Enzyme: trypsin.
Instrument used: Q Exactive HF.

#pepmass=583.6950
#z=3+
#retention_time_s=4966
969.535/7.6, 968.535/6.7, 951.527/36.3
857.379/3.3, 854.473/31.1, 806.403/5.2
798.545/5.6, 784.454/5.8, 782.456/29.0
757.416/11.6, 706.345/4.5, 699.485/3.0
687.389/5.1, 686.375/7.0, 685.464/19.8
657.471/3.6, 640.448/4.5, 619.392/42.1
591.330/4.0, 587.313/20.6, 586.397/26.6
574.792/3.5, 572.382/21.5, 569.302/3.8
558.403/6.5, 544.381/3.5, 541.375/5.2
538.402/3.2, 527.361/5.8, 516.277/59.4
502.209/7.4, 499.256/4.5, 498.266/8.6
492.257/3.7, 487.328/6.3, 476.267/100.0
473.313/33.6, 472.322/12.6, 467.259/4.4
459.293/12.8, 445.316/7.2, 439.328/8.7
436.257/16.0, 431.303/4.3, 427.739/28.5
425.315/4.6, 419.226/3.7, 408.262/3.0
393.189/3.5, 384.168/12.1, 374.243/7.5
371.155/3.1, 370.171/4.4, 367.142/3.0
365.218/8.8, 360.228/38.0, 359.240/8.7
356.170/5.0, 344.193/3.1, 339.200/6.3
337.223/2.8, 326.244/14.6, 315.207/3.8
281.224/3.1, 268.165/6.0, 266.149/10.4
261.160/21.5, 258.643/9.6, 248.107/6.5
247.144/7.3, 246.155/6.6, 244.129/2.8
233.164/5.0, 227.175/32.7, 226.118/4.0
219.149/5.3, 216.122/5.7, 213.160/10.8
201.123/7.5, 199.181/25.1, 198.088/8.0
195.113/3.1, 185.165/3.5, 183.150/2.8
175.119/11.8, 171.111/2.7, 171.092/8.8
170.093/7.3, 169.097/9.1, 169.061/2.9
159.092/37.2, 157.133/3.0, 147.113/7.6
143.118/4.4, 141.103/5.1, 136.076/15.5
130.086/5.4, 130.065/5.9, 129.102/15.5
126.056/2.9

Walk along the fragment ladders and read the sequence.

A neutral mass of 1748.063 Da follows from the precursor at m/z 583.6950 with charge 3+.

Series: y; read from: C-terminus; start: water plus a proton (19.018):
y1 147.113: +128.095 = K
y(n) 419.226: +272.113 = a gap, not read here
y(n) 516.277: +97.051 = P
y(n) 587.313: +71.036 = A
y(n) 757.416: +170.103 = a gap that could be A + V, or G + L/I
y(n) 854.473: +97.057 = P
y(n) 951.527: +97.054 = P
From the last y ion to the whole peptide (MH+): 797.54 = a gap, not read here

b ions: N-terminus first, starting mass one proton (1.007):
b2 227.175: +226.168 = a gap consistent with L/I + L/I
b3 326.244: +99.069 = V
b4 473.313: +147.069 = F
b5 586.397: +113.084 = L/I
b6 685.464: +99.067 = V
b7 798.545: +113.081 = L/I

Putting the steps together: <gap 226.168>VFLVLPP<gap 170.103>AP<gap 272.113>K. This is not a full sequence. Each L may be isoleucine.

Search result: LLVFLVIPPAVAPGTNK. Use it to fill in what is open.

The gap of 226.168 is LL, calculated 226.168.
The gap of 170.103 is AV, calculated 170.106.
The gap of 272.113 is GTN, calculated 272.112.
Whole peptide: calculated 1748.060 Da, measured 1748.063.

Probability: 99%
Peaks accounted for: 129.102 y(1)-H2O, 130.086 y(1)-NH3, 141.103 internal PA-CO, 147.113 y(1), 169.097 internal PA, 185.165 internal LV-CO, 195.113 internal PP, 199.181 a(2), 213.160 internal LV, 219.149 internal VF-CO, 226.118 internal APG, 227.175 b(2), 233.164 internal FL-CO, 244.129 y(2)-NH3, 247.144 internal VF, 258.643 y(5)(2+), 261.160 internal FL, 266.149 internal PPA, 268.165 internal PAV, 326.244 b(3), 339.200 internal PAVA, 344.193 y(3)-H2O, 360.228 internal LVF, 365.218 internal PPAV, 370.171 internal PGTN, 419.226 y(4), 427.739 y(9)(2+), 436.257 internal PPAVA, 445.316 a(4), 467.259 y(10)-H2O(2+), 473.313 b(4), 476.267 y(10)(2+), 498.266 y(5)-H2O, 499.256 y(5)-NH3, 516.277 y(5), 558.403 a(5), 569.302 y(6)-H2O, 586.397 b(5), 587.313 y(6), 657.471 a(6), 685.464 b(6), 757.416 y(8), 798.545 b(7), 854.473 y(9), 951.527 y(10)